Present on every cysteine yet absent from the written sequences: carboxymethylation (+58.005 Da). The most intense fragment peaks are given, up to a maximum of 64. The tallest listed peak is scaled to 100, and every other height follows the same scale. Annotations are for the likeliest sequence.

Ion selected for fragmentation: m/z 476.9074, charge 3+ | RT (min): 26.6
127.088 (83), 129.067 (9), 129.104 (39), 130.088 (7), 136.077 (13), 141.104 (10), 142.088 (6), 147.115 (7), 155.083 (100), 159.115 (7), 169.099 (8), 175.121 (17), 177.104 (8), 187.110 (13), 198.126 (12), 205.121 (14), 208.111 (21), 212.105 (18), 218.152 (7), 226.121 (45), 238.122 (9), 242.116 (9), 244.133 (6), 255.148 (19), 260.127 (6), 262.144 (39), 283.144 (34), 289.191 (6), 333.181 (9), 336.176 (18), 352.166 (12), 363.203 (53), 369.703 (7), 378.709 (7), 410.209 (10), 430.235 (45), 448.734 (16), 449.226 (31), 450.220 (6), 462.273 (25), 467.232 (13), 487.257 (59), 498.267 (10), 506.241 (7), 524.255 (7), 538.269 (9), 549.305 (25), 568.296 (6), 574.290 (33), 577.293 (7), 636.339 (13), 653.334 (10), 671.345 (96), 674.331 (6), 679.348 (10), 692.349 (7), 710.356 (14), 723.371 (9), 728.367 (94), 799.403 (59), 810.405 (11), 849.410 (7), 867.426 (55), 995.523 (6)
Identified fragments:
y1 +R 175.121
y3 +TS 363.203
y4 +V 462.273
y5 +S 549.305
y6 +S 636.339
y7 +S 723.371
y8 +S 810.405
y9 +G 867.426
y10 +K 995.523
y10(2+) 498.267
y14(2+) 679.348
b2 +AG 129.067
y9-H2O 849.410
y12-H2O(2+) 568.296
Peptide: AGFGTKGSSSSVTSR - 99%
Chemical formula: C58H97N19O23
Precursor error: -0.1 ppm
Bond coverage: 11 of 14
Residues whose order the peaks leave open: F3-T5, T13-S14

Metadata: The specimen is from Sus scrofa. Sample details: material: small intestinal submucosa; treatment: decellularized (commercial). The protease here was trypsin. The spectra were recorded on Orbitrap Fusion.